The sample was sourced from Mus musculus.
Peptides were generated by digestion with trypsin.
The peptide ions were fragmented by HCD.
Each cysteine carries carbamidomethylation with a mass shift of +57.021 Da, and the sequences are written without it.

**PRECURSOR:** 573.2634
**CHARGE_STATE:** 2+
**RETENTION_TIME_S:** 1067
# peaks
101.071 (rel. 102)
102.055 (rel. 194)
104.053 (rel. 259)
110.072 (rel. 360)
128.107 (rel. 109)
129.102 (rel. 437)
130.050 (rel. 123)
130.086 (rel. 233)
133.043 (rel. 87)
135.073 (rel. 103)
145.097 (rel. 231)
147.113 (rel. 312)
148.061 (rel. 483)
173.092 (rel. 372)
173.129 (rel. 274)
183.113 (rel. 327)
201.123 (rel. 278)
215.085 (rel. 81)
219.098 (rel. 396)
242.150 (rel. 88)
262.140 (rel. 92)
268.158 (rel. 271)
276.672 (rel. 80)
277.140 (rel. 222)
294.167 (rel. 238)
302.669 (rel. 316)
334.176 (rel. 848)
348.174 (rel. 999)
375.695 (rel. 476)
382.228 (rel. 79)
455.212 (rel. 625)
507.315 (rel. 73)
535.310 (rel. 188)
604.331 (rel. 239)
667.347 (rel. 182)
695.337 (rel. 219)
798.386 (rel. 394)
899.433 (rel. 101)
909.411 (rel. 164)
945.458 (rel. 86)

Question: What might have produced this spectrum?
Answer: HRLQCMTAE
Confidence in the match: very high
Alternatives: n/a

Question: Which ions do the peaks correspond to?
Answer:
101.071,imm Q
102.055,imm E
104.053,imm M
110.072,imm H
130.050,y1-H2O
133.043,imm C(cam)
145.097,TA-CO internal
148.061,y1
173.092,TA internal
219.098,y2
242.150,LQ internal
268.158,b4++
277.140,b2-NH3
294.167,b2
348.174,b5++
455.212,b7-H2O++
507.315,a4
535.310,b4
667.347,a5
695.337,b5
909.411,b7-H2O

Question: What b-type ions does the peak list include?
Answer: b2, b4 and b5.

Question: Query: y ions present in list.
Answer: y1 and y2.

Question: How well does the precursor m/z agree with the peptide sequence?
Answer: Calculated m/z: 573.2632; error: +0.4 ppm.